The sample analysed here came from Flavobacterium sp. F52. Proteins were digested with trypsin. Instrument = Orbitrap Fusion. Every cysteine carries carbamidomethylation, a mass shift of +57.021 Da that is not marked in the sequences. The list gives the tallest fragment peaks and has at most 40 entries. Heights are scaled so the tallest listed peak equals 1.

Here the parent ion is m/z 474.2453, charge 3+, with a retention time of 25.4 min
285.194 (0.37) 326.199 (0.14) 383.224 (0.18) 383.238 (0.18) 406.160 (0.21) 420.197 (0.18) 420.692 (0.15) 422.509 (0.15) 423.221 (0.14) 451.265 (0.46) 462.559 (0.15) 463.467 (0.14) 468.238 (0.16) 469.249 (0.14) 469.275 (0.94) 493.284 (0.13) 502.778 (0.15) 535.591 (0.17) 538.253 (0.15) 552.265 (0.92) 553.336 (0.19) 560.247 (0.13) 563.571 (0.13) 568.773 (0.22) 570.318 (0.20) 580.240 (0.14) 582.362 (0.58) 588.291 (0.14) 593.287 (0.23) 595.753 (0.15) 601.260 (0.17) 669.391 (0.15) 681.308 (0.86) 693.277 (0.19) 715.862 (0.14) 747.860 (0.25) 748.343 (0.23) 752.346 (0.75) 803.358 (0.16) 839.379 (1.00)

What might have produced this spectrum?
GKVPSISAEEFEK, probability 99%

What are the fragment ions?
285.194 b3
326.199 b7-H2O++
406.160 int EEF
420.197 y7++
423.221 y3
451.265 b5-H2O
468.238 parent-H2O+++
469.275 b5
552.265 y4
568.773 y10++
582.362 b6
669.391 b7
681.308 y5
752.346 y6
839.379 y7

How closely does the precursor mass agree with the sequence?
The theoretical m/z is 474.2488, which gives an error of -7.4 ppm.

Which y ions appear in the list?
y3, y4, y5, y6, y7 and y10.

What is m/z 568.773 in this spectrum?
The peak at m/z 568.773 is y10++: the last 10 residues (PSISAEEFEK), charge 2+.